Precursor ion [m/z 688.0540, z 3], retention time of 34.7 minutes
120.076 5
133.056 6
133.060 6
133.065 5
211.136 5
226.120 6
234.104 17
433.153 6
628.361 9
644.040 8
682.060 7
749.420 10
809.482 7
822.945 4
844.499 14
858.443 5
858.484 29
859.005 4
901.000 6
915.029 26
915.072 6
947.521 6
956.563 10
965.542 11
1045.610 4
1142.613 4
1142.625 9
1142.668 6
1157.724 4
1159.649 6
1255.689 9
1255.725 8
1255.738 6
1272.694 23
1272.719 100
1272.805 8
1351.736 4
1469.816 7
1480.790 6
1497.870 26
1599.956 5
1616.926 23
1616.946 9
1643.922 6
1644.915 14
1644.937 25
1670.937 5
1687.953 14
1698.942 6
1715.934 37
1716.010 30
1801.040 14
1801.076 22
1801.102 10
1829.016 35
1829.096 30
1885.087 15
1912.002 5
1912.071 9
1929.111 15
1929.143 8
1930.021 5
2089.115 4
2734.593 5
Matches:
#1 LPVLRQFRFDPQFALTN, 0.99
Modified residues: none | Molecular formula: C97H148N26O24 | Calculated mass: 2061.1160 Da | Error: +11.7 ppm | Explained intensity: 54% | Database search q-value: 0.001 | Protein: HLA class II histocompatibility antigen, DQ alpha 1 chain (HLA-DQA1, P01909) | Protein's organism: Homo sapiens | Neutral mass: 2061.140 Da | Stretches of unproven order: L1-P2, V3-F9, P11-Q12
Assignments: 133.06 -> y1, 211.14 -> b2, 226.12 -> PQ internal, 234.10 -> y2, 628.36 -> b10-NH3++, 682.06 -> precursor-H2O+++, 749.42 -> b12++, 822.95 -> b13++, 858.48 -> b14++, 915.03 -> b15++, 956.56 -> b16-H2O++, 965.54 -> b16++, 1157.72 -> b9, 1255.69 -> b10-NH3, 1272.72 -> b10, 1351.74 -> b11-H2O, 1469.82 -> a12, 1480.79 -> b12-NH3, 1497.87 -> b12, 1644.92 -> b13, 1687.95 -> a14, 1698.94 -> b14-NH3, 1715.93 -> b14, 1801.04 -> a15, 1829.02 -> b15, 1912.07 -> b16-H2O, 1930.02 -> b16

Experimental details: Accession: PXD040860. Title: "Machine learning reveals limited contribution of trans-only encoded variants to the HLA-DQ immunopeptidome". Sample species: Homo sapiens. Undigested sample; no protease applied. For these measurements the instrument was TripleTOF 5600.